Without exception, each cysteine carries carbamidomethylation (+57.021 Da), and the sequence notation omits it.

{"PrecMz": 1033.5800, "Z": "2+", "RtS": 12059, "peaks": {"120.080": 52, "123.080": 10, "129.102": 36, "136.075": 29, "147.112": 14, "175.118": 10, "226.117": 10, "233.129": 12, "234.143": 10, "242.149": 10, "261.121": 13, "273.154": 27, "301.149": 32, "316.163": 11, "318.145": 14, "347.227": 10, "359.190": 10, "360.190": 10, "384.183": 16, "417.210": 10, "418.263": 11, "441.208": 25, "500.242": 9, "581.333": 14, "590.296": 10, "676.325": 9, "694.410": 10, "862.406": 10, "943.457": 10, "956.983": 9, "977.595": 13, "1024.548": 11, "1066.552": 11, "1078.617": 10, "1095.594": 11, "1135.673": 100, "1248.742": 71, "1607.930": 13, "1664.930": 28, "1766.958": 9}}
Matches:
  [Carbamyl]-TGVTGPYVLGTGLILYALSK: very high, 99%
PTMs: carbamylation on the N-terminus
Molecular formula: C96H156N22O28
Mass error: -0.2 ppm
Intensity explained: 66%
Taxon: Homo sapiens
Residues whose order the peaks leave open: T1-V3, T4-G5, P6-V8, G10-T11, G12-I14
Ions assigned: 129.102 y1-18; 136.075 immonium Y; 147.112 y1; 233.129 int. PY-28; 234.143 y2; 261.121 int. PY; 273.154 a3; 301.149 b3; 318.145 int. GPY; 347.227 y3; 360.190 int. PYV; 384.183 b4-18; 417.210 int. GPYV; 418.263 y4; 441.208 b5-18; 581.333 y5; 694.410 y6; 977.595 y9; 1135.673 y11; 1248.742 y12; 1607.930 y15

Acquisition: Material from Homo sapiens was analysed. The digesting enzyme was trypsin. For these spectra the fragmentation method was HCD.